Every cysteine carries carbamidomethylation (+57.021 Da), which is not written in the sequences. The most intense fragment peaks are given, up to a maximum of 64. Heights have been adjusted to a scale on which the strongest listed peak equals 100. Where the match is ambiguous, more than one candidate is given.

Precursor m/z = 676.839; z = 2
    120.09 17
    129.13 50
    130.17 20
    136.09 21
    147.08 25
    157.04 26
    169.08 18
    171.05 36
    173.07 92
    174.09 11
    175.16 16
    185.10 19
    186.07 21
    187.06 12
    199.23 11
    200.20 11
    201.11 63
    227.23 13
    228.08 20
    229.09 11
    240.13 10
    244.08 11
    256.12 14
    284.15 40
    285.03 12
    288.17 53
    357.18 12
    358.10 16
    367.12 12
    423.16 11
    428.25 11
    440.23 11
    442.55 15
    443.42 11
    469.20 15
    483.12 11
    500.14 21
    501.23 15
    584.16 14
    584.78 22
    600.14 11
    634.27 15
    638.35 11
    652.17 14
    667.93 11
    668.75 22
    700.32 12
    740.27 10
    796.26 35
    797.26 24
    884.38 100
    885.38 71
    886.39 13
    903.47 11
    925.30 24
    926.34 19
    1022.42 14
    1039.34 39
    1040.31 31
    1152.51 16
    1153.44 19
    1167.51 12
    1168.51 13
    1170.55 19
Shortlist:
1) SIINEGSNDYLK	very strong
Calculated monoisotopic mass: 1351.6620 Da
Bonds covered: 7 of 11
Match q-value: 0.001
Observed mass: 1351.663 Da
Marked peaks: 129.13 -> y1-H2O+ | 136.09 -> immonium Y | 147.08 -> y1+ | 173.07 -> a2+ | 201.11 -> b2+ | 423.16 -> y3+ | 428.25 -> b4+ | 652.17 -> y5+ | 667.93 -> precursor-H2O++ | 796.26 -> y7+ | 925.30 -> y8+ | 1039.34 -> y9+ | 1040.31 -> y9+ iso1 | 1152.51 -> y10+

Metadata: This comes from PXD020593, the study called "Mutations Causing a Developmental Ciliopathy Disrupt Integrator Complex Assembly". The study's record names Drosophila melanogaster and Homo sapiens. The study identifies INTS13 germline variants in families with an oral-facial-digital ciliopathy and tests how they affect Integrator complex assembly. These runs are affinity pull-downs from nuclear extracts of S2 cells expressing tagged wild-type INTS13, the two patient-derived INTS13 variants, or INTS15, compared with control pull-downs, to identify co-purifying Integrator subunits. The protease used was trypsin. Data acquired on Orbitrap Fusion. Fragments were measured at unit resolution, so match them within 0.5 m/z.